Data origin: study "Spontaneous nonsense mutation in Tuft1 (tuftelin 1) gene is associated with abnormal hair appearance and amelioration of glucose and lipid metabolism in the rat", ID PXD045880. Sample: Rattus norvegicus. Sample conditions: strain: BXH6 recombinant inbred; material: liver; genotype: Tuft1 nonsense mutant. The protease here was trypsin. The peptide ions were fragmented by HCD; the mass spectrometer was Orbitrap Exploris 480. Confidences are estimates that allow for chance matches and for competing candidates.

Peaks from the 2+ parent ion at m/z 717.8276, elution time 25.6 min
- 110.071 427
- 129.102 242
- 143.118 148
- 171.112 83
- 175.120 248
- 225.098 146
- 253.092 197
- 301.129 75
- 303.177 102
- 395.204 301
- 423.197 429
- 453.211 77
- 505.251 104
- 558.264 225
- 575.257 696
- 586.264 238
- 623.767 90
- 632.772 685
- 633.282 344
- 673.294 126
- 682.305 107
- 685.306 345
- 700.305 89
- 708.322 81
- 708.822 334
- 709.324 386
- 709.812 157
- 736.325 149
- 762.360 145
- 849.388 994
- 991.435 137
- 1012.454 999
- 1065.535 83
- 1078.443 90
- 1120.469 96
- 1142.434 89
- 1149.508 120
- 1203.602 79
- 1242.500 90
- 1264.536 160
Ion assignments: 175.120 [y1]; 303.177 [y2]; 505.251 [y4]; 762.360 [y6]; 849.388 [y7]; 1012.454 [y8]; 1149.508 [y9]; 575.257 [y9++]; 1264.536 [y10]; 632.772 [y10++]; 682.305 [y11++]; 171.112 [b2]; 423.197 [b4]; 586.264 [b5]; 673.294 [b6]; 623.767 [y10-H2O++]; 143.118 [a2]; 395.204 [a4]; 558.264 [a5]; 708.822 [precursor-H2O++]; 225.098 [int. DH-CO]; 253.092 [int. DH]; 301.129 [int. HY]; 110.071 [H immonium]; 709.324 [precursor-H2O++ isotope]
Proposed peptide: AVDHYSEQMAQR (prob. 99%)
Modifications: none
Formula: C59H91N19O21S
Calculated monoisotopic mass: 1433.6358 Da
Neutral mass: 1433.641 Da